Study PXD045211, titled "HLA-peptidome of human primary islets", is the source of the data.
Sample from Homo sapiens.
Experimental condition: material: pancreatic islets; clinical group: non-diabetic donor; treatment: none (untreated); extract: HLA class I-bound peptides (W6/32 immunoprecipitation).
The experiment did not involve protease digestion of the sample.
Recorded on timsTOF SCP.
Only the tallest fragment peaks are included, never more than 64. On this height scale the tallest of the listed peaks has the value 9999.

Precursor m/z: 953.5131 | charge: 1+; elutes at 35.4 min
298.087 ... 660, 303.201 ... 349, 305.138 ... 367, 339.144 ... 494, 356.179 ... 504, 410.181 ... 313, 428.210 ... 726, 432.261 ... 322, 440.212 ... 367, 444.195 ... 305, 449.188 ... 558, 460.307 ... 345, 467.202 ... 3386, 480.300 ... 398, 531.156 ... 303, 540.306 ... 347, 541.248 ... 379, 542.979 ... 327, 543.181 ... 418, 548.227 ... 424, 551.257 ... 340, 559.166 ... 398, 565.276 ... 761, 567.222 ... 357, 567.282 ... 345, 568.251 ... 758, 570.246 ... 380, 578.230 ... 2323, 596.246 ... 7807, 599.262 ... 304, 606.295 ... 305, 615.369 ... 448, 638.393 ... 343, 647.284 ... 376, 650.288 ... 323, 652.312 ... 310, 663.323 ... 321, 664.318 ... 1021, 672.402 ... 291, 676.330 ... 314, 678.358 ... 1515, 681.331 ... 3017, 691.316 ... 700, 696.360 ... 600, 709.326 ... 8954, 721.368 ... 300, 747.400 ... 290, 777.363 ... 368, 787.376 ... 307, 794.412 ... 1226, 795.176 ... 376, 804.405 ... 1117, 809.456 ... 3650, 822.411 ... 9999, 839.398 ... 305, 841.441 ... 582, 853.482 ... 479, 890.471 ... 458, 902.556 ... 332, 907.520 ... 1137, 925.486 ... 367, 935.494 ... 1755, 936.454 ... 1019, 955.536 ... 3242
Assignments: 615.369 [y5], 672.402 [y6 +G], 809.456 [y7 +H], 339.144 [b4], 467.202 [b5 +Q], 596.246 [b6 +E], 709.326 [b7 +L], 822.411 [b8 +L], 449.188 [b5-H2O], 578.230 [b6-H2O], 691.316 [b7-H2O], 804.405 [b8-H2O], 568.251 [a6], 681.331 [a7], 794.412 [a8], 935.494 [precursor-H2O], 410.181 [int. SHGQ], 428.210 [int. GQEL]
Likeliest peptide: GSHGQELLI (confidence 99%)
PTMs: none; Molecular formula: C41H68N12O14; Theoretical neutral mass: 952.4978 Da; Precursor error: +8.4 ppm; Intensity explained: 67%